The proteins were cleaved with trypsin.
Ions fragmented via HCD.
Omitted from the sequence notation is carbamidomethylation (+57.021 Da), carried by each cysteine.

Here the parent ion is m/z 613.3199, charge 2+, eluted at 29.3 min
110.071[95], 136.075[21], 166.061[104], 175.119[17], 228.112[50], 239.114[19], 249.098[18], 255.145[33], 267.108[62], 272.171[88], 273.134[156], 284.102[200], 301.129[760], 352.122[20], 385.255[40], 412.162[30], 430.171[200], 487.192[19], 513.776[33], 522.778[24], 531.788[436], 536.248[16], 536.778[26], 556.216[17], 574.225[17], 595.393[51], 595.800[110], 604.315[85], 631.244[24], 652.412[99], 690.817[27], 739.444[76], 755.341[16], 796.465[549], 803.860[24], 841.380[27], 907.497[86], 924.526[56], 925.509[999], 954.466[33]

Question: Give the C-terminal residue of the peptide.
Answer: R (arginine).

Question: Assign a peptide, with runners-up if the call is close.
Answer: YHQ[+0.9840]GSGPILPR
How sure: 0.99

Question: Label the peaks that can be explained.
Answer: 925.51 is y9, 301.13 is b2, 796.47 is y8, 531.79 is y10++, 430.17 is b3, 273.13 is a2, 652.41 is y6, 110.07 is imm(H), 272.17 is y2, 907.50 is y9-H2O, 604.32 is parent-H2O++, 739.44 is y7, 267.11 is internal HQ[+0.9840], 595.39 is y5, 385.26 is y3, 954.47 is b9, 255.15 is y2-NH3, 412.16 is b3-H2O, 841.38 is b8, 522.78 is y10-H2O++, 631.24 is b6, 136.08 is imm(Y), 239.11 is internal HQ[+0.9840]-CO, 487.19 is b4, 175.12 is y1, 574.23 is b5, 556.22 is b5-H2O

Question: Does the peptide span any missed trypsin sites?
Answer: Zero missed sites.

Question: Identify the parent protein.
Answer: Kallikrein-10 (KLK10, O43240), residues 121 to 131.

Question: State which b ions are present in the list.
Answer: b2, b3, b4, b5, b6, b8 and b9.

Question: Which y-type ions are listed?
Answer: y1, y2, y3, y5, y6, y7, y8, y9 and y10.